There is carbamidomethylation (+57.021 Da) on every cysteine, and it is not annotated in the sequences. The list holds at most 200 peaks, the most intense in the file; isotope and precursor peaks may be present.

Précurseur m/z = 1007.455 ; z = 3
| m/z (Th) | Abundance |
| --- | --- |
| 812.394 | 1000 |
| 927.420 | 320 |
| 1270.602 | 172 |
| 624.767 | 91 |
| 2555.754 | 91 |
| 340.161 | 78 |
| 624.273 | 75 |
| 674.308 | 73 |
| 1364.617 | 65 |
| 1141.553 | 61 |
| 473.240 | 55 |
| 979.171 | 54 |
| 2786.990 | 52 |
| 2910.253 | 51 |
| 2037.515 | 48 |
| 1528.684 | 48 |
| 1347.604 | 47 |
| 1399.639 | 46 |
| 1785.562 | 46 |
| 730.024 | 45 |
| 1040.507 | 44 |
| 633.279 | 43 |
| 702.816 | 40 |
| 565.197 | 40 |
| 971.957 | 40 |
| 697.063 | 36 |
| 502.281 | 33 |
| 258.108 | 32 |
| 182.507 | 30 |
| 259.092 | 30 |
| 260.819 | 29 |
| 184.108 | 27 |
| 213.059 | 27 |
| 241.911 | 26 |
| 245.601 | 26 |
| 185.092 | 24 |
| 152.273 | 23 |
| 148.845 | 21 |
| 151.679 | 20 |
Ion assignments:
473.24,y3
812.39,y6
927.42,y7
1040.51,y8
1141.55,y9
1270.60,y10
1399.64,y11
1528.68,y12
633.28,b13++
1364.62,b14
624.27,b13-H2O++
624.77,b13-NH3++
1347.60,b14-NH3
702.82,b15-NH3++
258.11,int(GAE)
259.09,int(EE)
340.16,int(PNQ)
Putative peptide: QTASAPNHTADNGVGAEEETLDPNQYYK
Match confidence: fairly high
Close rivals: none in contention
Modifications: none; Chemical formula: C127H190N36O50; Calculated mass: 3019.3432 Da; Bonds covered: 10 of 27; Neutral mass: 3019.343 Da; Order not shown by the fragments: Q1-G13, G15-A16, P23-Q25, Y26-K28

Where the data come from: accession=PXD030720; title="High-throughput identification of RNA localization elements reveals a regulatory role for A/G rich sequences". Species sampled: Mus musculus. The sample: material: RNA pull-down eluate from differentiated neuronal cell lysate; extract: desthiobiotinylated RNA affinity purification. The peptides result from digestion with trypsin. Measured on Q Exactive HF. The peak lists were processed by MaxQuant, which moves fragments of known charge to their 1+ m/z.